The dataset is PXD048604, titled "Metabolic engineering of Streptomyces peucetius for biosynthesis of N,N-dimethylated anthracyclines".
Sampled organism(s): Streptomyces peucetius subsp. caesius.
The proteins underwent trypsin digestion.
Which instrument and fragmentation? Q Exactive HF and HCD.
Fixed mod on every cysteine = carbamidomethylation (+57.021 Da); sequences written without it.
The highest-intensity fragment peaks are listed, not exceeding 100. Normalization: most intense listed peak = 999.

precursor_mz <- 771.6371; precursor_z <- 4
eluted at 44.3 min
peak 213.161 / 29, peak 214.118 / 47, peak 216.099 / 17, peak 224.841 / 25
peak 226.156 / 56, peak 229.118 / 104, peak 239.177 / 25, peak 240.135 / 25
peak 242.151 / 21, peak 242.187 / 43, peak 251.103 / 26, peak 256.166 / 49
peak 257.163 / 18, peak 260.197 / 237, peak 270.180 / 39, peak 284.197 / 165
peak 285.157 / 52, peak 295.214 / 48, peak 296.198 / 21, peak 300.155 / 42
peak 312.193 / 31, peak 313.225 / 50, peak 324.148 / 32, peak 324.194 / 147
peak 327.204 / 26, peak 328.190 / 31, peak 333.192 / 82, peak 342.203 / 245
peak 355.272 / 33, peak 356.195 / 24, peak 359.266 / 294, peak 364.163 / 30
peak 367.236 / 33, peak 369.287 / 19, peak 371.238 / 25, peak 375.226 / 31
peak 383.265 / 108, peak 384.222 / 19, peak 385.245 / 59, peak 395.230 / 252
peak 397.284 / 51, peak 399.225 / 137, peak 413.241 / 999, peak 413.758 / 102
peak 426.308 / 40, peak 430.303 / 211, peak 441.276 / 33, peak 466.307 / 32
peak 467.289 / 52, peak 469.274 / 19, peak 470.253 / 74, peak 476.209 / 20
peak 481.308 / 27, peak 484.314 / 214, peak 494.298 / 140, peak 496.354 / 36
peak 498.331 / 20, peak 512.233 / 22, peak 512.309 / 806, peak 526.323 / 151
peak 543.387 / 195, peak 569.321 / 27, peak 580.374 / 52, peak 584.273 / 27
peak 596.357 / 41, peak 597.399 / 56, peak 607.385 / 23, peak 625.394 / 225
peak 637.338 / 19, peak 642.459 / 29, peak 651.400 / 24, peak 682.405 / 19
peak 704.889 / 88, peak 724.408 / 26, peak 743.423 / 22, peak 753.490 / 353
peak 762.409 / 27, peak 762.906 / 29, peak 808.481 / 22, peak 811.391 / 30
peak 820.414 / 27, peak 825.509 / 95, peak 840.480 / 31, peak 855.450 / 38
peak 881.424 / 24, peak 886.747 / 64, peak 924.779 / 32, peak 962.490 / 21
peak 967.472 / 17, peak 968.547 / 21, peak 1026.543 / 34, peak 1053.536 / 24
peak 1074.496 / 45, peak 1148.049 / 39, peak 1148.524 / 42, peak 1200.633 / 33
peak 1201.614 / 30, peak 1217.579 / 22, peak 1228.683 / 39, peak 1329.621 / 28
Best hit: AKLLPEHFSEYEVREGGDGEGTLVHWK
Reliability: 90%
PTMs: none; Calculated mass: 3082.5148 Da; Error: +1.4 ppm; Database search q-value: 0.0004
Peak assignments: 395.230 is b7++; 333.192 is y2; 470.253 is y3; 886.747 is y23+++; 313.225 is b3; 295.214 is b3-H2O; 1074.496 is y19++; 426.308 is b4; 1148.049 is y20++; 1026.543 is y9; 840.480 is y7; 811.391 is y21+++; 1329.621 is y23++; 569.321 is y4; 820.414 is y15++; 296.198 is b3-NH3; 682.405 is y5